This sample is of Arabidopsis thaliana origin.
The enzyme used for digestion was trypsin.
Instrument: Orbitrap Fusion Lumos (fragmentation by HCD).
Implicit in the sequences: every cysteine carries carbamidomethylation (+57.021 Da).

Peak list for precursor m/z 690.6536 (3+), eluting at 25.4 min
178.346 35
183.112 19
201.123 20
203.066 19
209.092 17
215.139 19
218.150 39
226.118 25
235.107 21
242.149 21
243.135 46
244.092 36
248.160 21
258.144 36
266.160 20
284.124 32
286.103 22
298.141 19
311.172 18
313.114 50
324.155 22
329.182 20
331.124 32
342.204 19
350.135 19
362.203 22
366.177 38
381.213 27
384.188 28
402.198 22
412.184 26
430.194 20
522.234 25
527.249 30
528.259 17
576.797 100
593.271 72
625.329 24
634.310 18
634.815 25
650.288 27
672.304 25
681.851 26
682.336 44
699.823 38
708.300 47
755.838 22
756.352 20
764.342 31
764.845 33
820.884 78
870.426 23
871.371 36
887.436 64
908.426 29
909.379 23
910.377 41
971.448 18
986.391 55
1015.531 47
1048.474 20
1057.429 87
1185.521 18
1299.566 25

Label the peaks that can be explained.
203.07 DS internal, 215.14 LE-CO internal, 243.14 LE internal, 244.09 b3+, 248.16 y2+, 313.11 b4-H2O+, 331.12 b4+, 342.20 VLE internal, 350.14 ADY internal, 362.20 y3+, 402.20 a5+, 412.18 b5-H2O+, 430.19 b5+, 522.23 y4+, 593.27 y5+, 650.29 y11++, 699.82 y12++, 708.30 y6+, 755.84 y13-NH3++, 764.34 y13++, 764.85 y13++ M+1, 820.88 y14++, 870.43 y15++, 871.37 y7+, 971.45 y17++, 986.39 y8+, 1057.43 y9+, 1185.52 y10+, 1299.57 y11+

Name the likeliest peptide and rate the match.
GADSVLEVNKADYDACNTK (0.99)
Probable second peptide in the scan: IDHKFDLMYAK/2 at m/z 690.85, with 218.15 y2+, 366.18 b3+, 381.21 y3+, 887.44 y7+, 1015.53 y8+